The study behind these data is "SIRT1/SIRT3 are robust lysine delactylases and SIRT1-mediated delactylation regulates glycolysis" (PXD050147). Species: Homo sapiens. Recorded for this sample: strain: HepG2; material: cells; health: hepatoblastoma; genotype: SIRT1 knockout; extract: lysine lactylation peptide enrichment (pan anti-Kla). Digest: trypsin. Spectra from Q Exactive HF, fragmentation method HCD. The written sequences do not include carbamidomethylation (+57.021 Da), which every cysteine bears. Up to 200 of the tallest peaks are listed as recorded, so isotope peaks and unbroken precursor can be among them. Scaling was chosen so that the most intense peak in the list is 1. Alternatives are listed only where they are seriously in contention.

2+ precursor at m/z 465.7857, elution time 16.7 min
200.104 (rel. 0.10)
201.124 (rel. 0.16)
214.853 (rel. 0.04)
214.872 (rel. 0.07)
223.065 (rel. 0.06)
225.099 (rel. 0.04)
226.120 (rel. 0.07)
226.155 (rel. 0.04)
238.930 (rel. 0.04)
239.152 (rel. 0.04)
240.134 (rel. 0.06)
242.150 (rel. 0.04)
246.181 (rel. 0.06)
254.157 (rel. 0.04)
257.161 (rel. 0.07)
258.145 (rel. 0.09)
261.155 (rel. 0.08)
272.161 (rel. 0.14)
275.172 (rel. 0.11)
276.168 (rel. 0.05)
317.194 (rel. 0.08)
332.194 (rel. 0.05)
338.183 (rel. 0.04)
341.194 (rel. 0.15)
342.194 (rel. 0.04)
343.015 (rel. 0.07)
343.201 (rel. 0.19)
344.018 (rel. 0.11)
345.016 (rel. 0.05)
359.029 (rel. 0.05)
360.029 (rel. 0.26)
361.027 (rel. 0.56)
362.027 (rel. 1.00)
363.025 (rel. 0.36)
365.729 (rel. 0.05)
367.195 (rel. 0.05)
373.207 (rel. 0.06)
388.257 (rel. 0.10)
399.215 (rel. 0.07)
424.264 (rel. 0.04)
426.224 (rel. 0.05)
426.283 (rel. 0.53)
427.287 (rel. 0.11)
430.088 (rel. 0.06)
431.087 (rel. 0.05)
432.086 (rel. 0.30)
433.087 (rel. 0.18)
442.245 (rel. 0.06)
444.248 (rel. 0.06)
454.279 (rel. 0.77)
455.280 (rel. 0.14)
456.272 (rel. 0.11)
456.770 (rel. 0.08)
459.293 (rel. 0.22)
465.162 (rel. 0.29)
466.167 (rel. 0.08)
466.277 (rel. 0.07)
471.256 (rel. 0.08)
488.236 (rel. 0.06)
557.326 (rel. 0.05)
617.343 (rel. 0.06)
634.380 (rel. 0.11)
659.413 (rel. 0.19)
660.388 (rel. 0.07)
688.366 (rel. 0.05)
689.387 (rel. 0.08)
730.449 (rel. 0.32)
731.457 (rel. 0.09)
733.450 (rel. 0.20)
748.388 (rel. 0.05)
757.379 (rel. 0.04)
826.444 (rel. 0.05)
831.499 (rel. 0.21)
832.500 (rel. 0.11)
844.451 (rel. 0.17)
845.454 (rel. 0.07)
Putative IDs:
#1 VTAK(+72.02)ALQK | 75%
Peak assignments: y2 (275.17), y3 (388.26), y4 (459.29), y5 (659.41), y6 (730.45), y6 2+ (365.73), y7 (831.50), b2 (201.12), b3 (272.16), y2-H2O (257.16), y2-NH3 (258.15), y6 isotope (731.46), y7 isotope (832.50)